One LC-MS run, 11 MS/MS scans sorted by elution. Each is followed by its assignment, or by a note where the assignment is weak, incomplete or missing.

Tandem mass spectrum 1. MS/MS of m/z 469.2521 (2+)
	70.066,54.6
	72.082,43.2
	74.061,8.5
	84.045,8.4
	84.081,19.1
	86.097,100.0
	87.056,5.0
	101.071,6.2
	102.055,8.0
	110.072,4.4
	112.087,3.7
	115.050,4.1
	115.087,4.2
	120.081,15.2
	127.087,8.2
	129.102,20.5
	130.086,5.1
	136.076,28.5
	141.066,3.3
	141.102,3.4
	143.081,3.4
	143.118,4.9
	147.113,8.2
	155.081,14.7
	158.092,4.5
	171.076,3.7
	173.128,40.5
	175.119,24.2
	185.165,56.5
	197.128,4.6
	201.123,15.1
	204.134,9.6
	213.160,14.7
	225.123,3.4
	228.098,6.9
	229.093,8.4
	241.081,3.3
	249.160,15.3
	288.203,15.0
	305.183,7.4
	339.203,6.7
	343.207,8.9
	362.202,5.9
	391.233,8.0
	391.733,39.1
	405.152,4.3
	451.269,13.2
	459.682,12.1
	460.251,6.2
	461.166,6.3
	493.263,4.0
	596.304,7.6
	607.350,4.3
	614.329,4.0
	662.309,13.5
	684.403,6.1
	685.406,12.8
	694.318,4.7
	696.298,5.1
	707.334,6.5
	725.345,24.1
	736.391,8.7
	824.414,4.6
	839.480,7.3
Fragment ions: 147.11 is y1 +K, 204.13 is y2 +G, 305.18 is y3 +T, 362.20 is y4 +G, 596.30 is y6 +SF, 725.35 is y7 +E, 824.41 is y8 +V, 213.16 is b2 +LV, 129.10 is y1-H2O, 130.09 is y1-NH3, 707.33 is y7-H2O, 185.17 is a2, 460.25 is p-H2O(2+), 72.08 is imm V, 74.06 is imm T, 84.05 is imm E-H2O, 84.08 is imm K-NH3, 86.10 is imm L/I, 102.06 is imm E, 120.08 is imm F
Proposed peptide: LVESFGTGK - very likely, 95%
Matched intensity: 45% | Cleavages seen: 7 of 8 | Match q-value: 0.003

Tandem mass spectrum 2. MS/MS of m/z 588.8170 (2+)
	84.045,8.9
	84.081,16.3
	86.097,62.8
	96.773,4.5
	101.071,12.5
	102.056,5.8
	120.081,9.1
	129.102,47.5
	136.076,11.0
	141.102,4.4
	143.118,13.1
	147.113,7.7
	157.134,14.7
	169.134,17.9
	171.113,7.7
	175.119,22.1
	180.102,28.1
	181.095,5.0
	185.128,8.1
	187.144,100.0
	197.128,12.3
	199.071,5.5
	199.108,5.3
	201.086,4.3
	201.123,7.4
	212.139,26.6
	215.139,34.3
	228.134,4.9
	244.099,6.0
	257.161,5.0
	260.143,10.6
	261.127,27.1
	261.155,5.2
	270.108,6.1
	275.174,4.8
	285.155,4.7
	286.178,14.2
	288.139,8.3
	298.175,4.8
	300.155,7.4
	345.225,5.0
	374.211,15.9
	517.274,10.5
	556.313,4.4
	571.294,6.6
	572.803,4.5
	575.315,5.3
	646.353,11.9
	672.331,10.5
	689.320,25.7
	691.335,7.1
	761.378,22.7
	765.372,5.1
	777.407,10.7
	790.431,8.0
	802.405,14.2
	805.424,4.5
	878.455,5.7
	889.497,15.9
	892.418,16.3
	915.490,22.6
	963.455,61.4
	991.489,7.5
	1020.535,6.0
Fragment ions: 147.11 is y1 +K, 261.16 is y3 +GG, 790.43 is y8, 889.50 is y9 +V, 1020.54 is y10 +M, 288.14 is b2 +(cam)-VM, 129.10 is a1, 260.14 is a2, 84.05 is imm E-H2O, 84.08 is imm K-NH3, 86.10 is imm L/I, 102.06 is imm E
Proposed peptide: (cam)-VMVESITVGGK - likely, 70% / something unlisted - long shot, 30%

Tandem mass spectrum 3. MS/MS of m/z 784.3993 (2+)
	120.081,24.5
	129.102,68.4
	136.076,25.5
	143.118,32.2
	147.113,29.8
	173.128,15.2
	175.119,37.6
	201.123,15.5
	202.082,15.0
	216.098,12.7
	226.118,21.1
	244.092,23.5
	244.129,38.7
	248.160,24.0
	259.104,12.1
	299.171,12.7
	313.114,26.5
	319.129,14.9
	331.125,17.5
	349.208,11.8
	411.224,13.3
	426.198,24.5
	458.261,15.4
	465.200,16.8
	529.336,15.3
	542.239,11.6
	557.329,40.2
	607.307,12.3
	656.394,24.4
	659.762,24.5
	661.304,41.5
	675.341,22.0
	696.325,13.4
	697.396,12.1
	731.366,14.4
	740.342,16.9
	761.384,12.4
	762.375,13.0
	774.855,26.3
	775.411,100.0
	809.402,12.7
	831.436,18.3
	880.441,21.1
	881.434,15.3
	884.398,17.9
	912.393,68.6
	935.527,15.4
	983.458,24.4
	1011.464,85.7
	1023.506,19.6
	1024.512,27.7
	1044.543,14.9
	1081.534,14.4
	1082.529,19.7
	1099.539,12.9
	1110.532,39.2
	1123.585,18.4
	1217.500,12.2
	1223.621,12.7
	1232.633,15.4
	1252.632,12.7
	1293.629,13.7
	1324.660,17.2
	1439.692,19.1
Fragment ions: 147.11 is y1 +K, 248.16 is y2 +T, 349.21 is y3 +T, 740.34 is y6 +DT(fo)F, 912.39 is y8 +GD, 1011.46 is y9 +V, 1110.53 is y10 +V, 1223.62 is y11 +L, 1324.66 is y12 +T, 1439.69 is y13 +D, 244.13 is b2 +KD, 458.26 is b4 +TL, 557.33 is b5 +V, 656.39 is b6 +V, 129.10 is y1-H2O, 607.31 is y5-H2O, 226.12 is b2-H2O, 529.34 is a5, 120.08 is imm F
Proposed peptide: KDTLVVGDDT(fo)FTTK - very likely, 85% / something unlisted - long shot, 15%
Matched intensity: 39% | Cleavages seen: 10 of 13 | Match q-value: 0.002

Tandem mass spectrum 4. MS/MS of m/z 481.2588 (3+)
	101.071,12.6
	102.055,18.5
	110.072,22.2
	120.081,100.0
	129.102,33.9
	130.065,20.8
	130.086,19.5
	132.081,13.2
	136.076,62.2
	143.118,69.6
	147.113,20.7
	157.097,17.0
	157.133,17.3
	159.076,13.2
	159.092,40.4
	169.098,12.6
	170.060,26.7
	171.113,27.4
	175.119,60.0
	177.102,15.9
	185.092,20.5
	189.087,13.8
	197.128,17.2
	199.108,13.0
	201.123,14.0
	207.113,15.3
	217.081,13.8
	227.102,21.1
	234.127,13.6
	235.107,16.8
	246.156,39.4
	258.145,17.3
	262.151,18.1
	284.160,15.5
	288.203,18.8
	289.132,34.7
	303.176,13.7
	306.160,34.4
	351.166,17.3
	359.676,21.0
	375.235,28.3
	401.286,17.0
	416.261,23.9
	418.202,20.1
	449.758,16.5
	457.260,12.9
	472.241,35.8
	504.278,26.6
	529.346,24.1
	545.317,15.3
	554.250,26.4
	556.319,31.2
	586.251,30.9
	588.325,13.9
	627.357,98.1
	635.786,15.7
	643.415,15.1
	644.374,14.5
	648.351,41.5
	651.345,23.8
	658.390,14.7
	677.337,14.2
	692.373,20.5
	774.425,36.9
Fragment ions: 175.12 is y1 +R, 303.18 is y2 +Q, 416.26 is y3 +L, 529.35 is y4 +L, 658.39 is y5 +E, 457.26 is y8(2+) +PSA, 185.09 is b2-H2O, 284.16 is b3-H2O, 101.07 is imm Q, 102.06 is imm E
Proposed peptide: TTVPEPSAELLQR isolated at M+1 - likely, 80% / something unlisted - long shot, 20%

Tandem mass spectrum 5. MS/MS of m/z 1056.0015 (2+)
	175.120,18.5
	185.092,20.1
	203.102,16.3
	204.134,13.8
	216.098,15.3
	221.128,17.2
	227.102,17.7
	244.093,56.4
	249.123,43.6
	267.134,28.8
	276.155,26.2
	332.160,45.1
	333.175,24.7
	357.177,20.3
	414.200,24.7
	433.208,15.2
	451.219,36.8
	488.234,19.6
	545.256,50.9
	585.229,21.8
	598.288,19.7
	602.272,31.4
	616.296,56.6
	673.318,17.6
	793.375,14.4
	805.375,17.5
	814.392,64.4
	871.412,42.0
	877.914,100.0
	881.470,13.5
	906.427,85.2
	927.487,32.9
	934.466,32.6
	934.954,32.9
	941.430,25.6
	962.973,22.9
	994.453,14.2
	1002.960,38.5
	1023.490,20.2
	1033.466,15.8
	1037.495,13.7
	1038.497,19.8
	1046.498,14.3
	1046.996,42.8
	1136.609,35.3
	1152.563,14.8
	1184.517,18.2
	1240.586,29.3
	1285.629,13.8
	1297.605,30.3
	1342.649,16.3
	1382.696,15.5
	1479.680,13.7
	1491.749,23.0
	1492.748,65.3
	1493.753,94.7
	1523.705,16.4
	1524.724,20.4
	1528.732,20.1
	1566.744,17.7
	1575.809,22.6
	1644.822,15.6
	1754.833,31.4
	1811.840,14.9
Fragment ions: none made
Proposed peptide: unidentified

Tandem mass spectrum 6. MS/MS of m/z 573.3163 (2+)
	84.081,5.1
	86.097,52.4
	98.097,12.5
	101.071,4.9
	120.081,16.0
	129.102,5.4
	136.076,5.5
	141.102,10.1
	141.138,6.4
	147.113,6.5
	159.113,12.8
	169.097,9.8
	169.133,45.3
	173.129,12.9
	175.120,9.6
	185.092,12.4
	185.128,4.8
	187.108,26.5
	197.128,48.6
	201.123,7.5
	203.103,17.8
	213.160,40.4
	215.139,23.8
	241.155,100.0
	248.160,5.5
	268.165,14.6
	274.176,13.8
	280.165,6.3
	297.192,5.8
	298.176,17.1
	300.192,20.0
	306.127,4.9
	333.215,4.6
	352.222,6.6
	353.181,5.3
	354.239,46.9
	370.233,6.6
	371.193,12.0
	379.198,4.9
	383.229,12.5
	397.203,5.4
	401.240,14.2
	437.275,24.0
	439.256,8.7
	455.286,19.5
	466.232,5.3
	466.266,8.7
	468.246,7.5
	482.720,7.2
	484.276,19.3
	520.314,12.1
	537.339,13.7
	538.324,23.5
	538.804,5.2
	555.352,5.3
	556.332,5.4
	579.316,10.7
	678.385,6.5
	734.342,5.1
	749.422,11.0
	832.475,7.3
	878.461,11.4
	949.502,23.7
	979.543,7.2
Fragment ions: 147.11 is y1 +K, 248.16 is y2 +T, 379.20 is y3 +M, 466.23 is y4 +S, 579.32 is y5 +L, 678.39 is y6 +V, 749.42 is y7 +A, 878.46 is y8 +E, 949.50 is y9 +A, 197.13 is b2 +(+26)-VA, 268.17 is b3 +A, 468.25 is b5 +EA, 129.10 is y1-H2O, 98.10 is a1, 169.13 is a2, 300.19 is internal VLS, 371.19 is internal AEAV, 84.08 is imm K-NH3, 86.10 is imm L/I
Proposed peptide: (+26)-VAAEAVLSMTK - very likely, 85% / something unlisted - long shot, 15%
Matched intensity: 32% | Cleavages seen: 9 of 10 | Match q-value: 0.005

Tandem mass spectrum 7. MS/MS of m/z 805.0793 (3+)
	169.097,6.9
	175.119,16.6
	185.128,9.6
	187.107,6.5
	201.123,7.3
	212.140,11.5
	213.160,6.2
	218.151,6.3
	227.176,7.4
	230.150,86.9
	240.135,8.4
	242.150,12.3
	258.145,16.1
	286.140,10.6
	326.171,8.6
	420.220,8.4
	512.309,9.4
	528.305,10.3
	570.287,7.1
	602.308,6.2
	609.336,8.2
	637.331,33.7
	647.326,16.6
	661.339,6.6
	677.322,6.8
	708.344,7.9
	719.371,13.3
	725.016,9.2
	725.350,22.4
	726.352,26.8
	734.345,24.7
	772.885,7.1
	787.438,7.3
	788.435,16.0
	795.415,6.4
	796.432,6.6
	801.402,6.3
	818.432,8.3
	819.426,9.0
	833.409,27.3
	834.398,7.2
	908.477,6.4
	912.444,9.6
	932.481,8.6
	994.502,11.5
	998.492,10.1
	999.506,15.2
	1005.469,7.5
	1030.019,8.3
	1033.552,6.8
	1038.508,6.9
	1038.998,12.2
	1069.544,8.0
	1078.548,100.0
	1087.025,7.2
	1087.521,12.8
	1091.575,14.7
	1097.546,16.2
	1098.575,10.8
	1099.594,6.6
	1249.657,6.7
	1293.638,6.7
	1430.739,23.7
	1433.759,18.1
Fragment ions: 218.15 is y2 +AK, 818.43 is y8, 1091.58 is y11 +SSV, 1430.74 is y14 +PEI, 908.48 is y17(2+) +FTH, 994.50 is y19(2+) +AT, 1030.02 is y20(2+) +A, 1078.55 is y21(2+) +P, 719.37 is y21(3+), 258.15 is b2 +(cam)-SI, 998.49 is b19(2+), 201.12 is y2-NH3, 801.40 is y8-NH3, 1069.54 is y21-H2O(2+), 240.14 is b2-H2O, 230.15 is a2
Proposed peptide: (cam)-SIPAATFTHPEISSVGLTEAEAK - long shot, 35% / something unlisted - likely, 65%

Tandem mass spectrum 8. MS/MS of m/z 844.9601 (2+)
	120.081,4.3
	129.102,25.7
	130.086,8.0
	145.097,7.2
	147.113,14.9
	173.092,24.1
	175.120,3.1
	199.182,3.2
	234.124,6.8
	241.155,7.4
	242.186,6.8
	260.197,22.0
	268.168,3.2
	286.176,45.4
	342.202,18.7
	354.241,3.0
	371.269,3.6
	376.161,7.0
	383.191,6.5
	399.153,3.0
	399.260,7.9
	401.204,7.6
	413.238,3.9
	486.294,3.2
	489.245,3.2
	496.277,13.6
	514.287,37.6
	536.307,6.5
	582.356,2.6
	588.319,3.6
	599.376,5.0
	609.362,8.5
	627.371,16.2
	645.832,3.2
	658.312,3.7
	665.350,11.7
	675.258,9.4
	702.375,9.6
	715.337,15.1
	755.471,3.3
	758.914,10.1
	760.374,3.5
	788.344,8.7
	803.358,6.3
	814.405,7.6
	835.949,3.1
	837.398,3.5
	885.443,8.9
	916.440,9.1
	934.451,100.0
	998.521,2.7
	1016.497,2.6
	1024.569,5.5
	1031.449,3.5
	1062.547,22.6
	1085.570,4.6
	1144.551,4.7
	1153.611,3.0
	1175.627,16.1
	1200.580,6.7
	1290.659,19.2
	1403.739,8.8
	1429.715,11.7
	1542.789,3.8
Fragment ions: 147.11 is y1 +K, 260.20 is y2 +I, 536.31 is y4 +FE, 665.35 is y5 +E, 837.40 is y7 +GD, 934.45 is y8 +P, 1062.55 is y9 +K, 1175.63 is y10 +L, 588.32 is y10(2+), 1290.66 is y11 +D, 645.83 is y11(2+), 1403.74 is y12 +L, 702.38 is y12(2+), 758.91 is y13(2+) +L, 173.09 is b2 +TA, 286.18 is b3 +L, 399.26 is b4 +L, 514.29 is b5 +D, 627.37 is b6 +L, 755.47 is b7 +K, 1024.57 is b10 +PGD, 1153.61 is b11 +E, 1429.72 is b13 +FE, 129.10 is y1-H2O, 130.09 is y1-NH3, 242.19 is y2-H2O, 916.44 is y8-H2O, 268.17 is b3-H2O, 496.28 is b5-H2O, 609.36 is b6-H2O, 145.10 is a2, 486.29 is a5, 599.38 is a6, 835.95 is p-H2O(2+), 342.20 is internal LLD, 399.15 is internal PGDE, 413.24 is internal ALLD, 675.26 is internal PGDEFE, 120.08 is imm F
Proposed peptide: TALLDLKPGDEFEIK - near certain, 99%
Matched intensity: 80% | Cleavages seen: 11 of 14 | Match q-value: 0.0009

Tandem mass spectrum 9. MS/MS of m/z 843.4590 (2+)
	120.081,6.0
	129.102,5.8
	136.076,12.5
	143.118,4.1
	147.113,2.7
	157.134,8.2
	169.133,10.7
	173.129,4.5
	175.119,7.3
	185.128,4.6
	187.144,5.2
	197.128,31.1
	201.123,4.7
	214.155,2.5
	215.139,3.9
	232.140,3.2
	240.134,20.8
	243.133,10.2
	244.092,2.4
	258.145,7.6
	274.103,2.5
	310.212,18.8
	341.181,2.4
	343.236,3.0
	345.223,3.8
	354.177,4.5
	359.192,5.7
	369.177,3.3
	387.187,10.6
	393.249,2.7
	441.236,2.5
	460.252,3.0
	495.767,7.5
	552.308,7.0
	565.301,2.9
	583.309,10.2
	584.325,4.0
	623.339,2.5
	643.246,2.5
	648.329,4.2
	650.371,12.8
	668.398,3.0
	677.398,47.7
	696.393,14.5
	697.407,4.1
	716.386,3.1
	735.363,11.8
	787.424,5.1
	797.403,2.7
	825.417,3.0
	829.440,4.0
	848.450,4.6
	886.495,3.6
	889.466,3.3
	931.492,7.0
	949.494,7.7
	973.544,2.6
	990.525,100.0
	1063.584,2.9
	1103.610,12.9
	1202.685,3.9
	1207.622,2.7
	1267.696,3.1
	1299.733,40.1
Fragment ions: 175.12 is y1 +R, 677.40 is y5, 990.53 is y8 +PTD, 495.77 is y8(2+), 1103.61 is y9 +I, 552.31 is y9(2+), 1202.69 is y10 +V, 1299.73 is y11 +P, 650.37 is y11(2+), 258.15 is b3 +GSL, 387.19 is b4 +E, 583.31 is b6 +PV, 696.39 is b7 +I, 240.13 is b3-H2O, 369.18 is b4-H2O, 565.30 is b6-H2O, 359.19 is a4, 668.40 is a7, 169.13 is internal PV-CO, 173.13 is internal SL-CO, 197.13 is internal PV, 201.12 is internal SL, 215.14 is internal LE-CO, 243.13 is internal LE, 310.21 is internal PVI, 623.34 is internal PVIPTD, 136.08 is imm Y
Proposed peptide: GSLEPVIPTDP(ox)LIYR - toss-up, 40% / something unlisted - toss-up, 60%

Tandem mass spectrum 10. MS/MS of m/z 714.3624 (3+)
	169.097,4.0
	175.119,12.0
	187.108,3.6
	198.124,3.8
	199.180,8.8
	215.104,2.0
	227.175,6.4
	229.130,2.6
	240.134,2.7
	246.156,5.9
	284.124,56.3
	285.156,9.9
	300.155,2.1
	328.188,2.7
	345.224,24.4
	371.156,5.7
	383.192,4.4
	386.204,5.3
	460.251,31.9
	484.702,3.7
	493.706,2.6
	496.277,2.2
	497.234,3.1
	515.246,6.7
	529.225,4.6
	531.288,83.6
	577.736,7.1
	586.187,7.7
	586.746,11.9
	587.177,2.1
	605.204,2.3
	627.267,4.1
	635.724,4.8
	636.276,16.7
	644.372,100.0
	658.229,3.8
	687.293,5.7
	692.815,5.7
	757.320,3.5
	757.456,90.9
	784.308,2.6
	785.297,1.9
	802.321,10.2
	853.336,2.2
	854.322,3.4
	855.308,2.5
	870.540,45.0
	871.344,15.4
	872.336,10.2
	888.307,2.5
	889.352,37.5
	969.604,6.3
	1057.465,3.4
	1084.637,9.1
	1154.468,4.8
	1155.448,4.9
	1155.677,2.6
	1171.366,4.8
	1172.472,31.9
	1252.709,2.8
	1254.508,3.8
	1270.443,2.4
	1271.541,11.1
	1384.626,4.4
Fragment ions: 175.12 is y1 +R, 246.16 is y2 +A, 345.22 is y3 +V, 460.25 is y4 +D, 531.29 is y5 +A, 644.37 is y6 +L, 757.46 is y7 +I, 870.54 is y8 +L, 969.60 is y9 +V, 1084.64 is y10 +D, 1155.68 is y11 +A, 285.16 is b2 +(cam)-LN, 386.20 is b3 +T, 515.25 is b4 +E, 687.29 is b6 +GD, 802.32 is b7 +D, 889.35 is b8 +S, 1172.47 is b11 +PAD, 1271.54 is b12 +V, 1384.63 is b13 +L, 229.13 is y2-NH3, 497.23 is b4-H2O, 784.31 is b7-H2O, 785.30 is b7-NH3, 871.34 is b8-H2O, 1154.47 is b11-H2O, 1155.45 is b11-NH3, 1254.51 is b12-NH3, 169.10 is internal PA, 187.11 is internal DV-CO, 199.18 is internal LI-CO, 215.10 is internal DV, 227.18 is internal LI, 284.12 is internal PAD, 300.16 is internal LAD, 328.19 is internal DVL, 371.16 is internal DSPA, 383.19 is internal PADV, 496.28 is internal PADVL
Proposed peptide: (cam)-LNTEGDDSPADVLILADVAR - likely, 65% / something unlisted - long shot, 35%

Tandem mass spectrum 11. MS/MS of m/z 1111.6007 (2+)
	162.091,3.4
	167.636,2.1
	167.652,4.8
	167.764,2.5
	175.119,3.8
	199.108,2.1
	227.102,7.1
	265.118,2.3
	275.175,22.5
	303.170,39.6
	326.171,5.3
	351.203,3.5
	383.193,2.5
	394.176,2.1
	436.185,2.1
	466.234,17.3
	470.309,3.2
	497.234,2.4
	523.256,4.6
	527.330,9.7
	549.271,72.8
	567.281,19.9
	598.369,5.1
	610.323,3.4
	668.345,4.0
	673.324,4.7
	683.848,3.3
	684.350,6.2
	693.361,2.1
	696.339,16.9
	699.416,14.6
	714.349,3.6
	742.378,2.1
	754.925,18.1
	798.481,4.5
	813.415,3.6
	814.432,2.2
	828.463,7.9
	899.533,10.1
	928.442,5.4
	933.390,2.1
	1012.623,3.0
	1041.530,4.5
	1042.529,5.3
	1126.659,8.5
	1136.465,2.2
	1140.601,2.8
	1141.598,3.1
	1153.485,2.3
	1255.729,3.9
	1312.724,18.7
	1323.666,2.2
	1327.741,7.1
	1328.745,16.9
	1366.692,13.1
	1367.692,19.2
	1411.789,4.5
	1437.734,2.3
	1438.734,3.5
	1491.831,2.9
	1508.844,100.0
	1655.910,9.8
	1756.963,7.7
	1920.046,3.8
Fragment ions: 175.12 is y1 +R, 470.31 is y4 +PVV, 527.33 is y5 +G, 598.37 is y6 +A, 699.42 is y7 +T, 798.48 is y8 +V, 899.53 is y9 +T, 1012.62 is y10 +L, 1126.66 is y11 +N, 1312.72 is y13 +GE, 1411.79 is y14 +V, 1508.84 is y15 +P, 754.93 is y15(2+), 1655.91 is y16 +F, 828.46 is y16(2+), 1756.96 is y17 +T, 303.17 is b2 +(+26)-LY, 466.23 is b3 +Y, 567.28 is b4 +T, 714.35 is b5 +F, 1323.67 is b11, 549.27 is b4-H2O, 696.34 is b5-H2O, 275.18 is a2, 265.12 is internal YT, 383.19 is internal PVGE, 497.23 is internal PVGEN, 610.32 is internal PVGENL
Proposed peptide: (+26)-LYYTFPVGENLTVTAGPVVR - very likely, 90%
Matched intensity: 72% | Cleavages seen: 15 of 19 | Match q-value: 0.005

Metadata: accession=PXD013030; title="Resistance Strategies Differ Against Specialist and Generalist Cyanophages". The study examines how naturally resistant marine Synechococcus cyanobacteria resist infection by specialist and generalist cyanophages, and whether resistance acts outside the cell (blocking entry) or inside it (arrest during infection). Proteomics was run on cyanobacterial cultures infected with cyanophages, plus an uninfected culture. Sample details: organism: Synechococcus; treatment: cyanophage infection. The peptides result from digestion with trypsin. Fragmentation was carried out by HCD, with Q Exactive as the instrument.